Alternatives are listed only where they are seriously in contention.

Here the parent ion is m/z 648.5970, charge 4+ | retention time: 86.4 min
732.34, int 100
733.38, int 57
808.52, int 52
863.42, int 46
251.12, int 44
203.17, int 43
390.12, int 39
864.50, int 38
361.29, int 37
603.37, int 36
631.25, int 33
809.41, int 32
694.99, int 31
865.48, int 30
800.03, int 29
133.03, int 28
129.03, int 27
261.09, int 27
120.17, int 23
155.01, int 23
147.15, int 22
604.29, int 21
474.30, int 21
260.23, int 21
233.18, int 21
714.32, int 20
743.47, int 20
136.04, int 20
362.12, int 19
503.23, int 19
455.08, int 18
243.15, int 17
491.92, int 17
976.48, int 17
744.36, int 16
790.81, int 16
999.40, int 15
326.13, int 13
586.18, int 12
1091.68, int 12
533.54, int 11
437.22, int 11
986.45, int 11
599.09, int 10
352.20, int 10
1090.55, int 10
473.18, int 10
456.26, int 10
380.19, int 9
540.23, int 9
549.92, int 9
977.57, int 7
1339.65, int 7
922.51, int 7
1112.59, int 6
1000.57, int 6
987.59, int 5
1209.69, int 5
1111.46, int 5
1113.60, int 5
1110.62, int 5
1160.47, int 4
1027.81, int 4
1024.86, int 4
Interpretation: FMTLHLQKPYEINLMEELTLK
Conf.: 0.99
Mods: none
Taxon: Xenopus laevis
Precursor neutral mass: 2590.359 Da
Stretches of unproven order: F1-T3, L4-L6, Q7-E11
Interpreted peaks: imm(F) 120.17; y1-H2O 129.03; imm(Y) 136.04; y1 147.15; y2-NH3 243.15; a2 251.12; y2 260.23; b2-H2O 261.09; a3 352.20; y3 361.29; b3 380.19; y4 474.30; y5 603.37; b11++ 694.99; y6-H2O 714.32; y6 732.34; y6 isotope 733.38; b6 743.47; b13++ 808.52; y7 863.42; y8 976.48; y8 isotope 977.57; b16-NH3++ or b16-H2O++ 986.45; y9 1090.55

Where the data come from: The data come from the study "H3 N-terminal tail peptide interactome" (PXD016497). Species of origin: Xenopus laevis. The sample: material: egg extract; extract: biotinylated H3.3 N-terminal tail peptide pull-down, streptavidin beads. Digestion: trypsin. Peptides were fragmented with HCD and the spectra were recorded on Orbitrap Fusion. MS2 resolution: low (0.5 m/z tolerance).